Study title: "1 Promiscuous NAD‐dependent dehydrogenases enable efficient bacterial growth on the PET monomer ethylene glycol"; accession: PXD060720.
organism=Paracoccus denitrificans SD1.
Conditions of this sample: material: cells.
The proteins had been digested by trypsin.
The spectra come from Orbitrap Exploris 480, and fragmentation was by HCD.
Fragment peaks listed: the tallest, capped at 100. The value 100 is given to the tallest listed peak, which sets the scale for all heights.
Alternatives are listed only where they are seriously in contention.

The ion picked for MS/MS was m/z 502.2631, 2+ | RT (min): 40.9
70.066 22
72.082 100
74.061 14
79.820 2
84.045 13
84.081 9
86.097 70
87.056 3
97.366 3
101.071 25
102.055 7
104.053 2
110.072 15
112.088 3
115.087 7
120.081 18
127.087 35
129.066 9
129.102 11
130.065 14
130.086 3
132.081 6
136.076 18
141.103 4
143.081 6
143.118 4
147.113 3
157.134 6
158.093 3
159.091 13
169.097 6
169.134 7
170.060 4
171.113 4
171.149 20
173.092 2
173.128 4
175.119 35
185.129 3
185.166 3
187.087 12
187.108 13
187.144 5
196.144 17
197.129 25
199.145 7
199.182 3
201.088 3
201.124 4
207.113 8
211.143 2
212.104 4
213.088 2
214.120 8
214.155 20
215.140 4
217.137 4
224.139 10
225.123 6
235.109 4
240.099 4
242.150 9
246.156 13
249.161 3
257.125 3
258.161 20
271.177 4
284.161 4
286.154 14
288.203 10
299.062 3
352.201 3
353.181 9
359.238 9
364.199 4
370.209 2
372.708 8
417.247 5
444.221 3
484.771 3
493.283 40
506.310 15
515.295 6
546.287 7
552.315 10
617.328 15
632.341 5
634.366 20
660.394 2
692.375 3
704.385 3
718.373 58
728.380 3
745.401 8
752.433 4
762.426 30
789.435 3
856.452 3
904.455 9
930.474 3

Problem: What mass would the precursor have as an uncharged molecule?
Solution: 1002.512 Da, the result of (m/z minus 1.00728) times 2.

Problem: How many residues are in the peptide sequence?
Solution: Length: 8 residues.

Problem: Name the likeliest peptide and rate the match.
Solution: VWTAEELR
ID confidence: 0.99

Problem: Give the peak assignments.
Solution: 72.082 V immonium, 74.061 T immonium, 84.045 E-H2O immonium, 86.097 L/I immonium, 102.055 E immonium, 112.088 R-NH3 immonium, 158.093 y1-NH3, 159.091 W immonium, 175.119 y1, 258.161 a2, 271.177 y2-NH3, 286.154 b2, 288.203 y2, 417.247 y3, 444.221 y7-NH3++, 546.287 y4, 617.328 y5, 718.373 y6, 904.455 y7
Probably co-isolated: QIQQFLAR, charge 2, m/z 502.29; its peaks: 242.150 b2, 246.156 y2, 359.238 y3, 370.209 b3, 506.310 y4, 634.366 y5, 762.426 y6